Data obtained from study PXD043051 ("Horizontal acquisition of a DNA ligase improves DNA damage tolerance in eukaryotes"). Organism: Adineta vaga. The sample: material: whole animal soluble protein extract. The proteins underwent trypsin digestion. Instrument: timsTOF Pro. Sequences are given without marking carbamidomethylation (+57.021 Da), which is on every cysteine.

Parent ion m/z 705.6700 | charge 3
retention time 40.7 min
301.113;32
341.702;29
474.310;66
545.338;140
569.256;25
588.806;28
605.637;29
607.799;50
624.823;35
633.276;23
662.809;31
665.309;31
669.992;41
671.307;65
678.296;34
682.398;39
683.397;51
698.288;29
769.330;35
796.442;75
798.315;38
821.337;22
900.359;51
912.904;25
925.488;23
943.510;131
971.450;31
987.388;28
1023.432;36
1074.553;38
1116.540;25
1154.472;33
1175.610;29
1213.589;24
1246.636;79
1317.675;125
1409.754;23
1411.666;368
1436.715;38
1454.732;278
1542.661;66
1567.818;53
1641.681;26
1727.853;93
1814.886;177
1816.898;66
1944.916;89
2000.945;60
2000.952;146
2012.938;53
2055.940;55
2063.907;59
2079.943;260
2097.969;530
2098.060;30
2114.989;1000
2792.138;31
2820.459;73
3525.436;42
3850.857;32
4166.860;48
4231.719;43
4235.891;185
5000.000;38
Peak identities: 2114.989: precursor, 1454.732: y13, 1814.886: y16, 545.338: y5, 943.510: y8, 1317.675: y12, 1727.853: y15, 1246.636: y11, 796.442: y7, 474.310: y4, 2000.945: y18, 1567.818: y14, 682.398: y6, 1074.553: y9, 798.315: b7, 1436.715: y13-H2O, 1023.432: b10-H2O, 1154.472: b11-H2O, 301.113: b3, 341.702: y6 2+, 1175.610: y10, 1641.681: b15, 912.904: b17-NH3 2+, 925.488: y8-H2O, 821.337: b15 2+
Peptide call: NGESCLHAATMFNHASIVR (high, 99%)
Modifications: only the fixed ones
Monoisotopic mass: 2113.9786 Da
Matched intensity: 48%
Backbone bonds with an ion: 14 of 18
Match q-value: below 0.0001
Neutral mass: 2113.988 Da
Order not shown by the fragments: G2-E3, S16-R19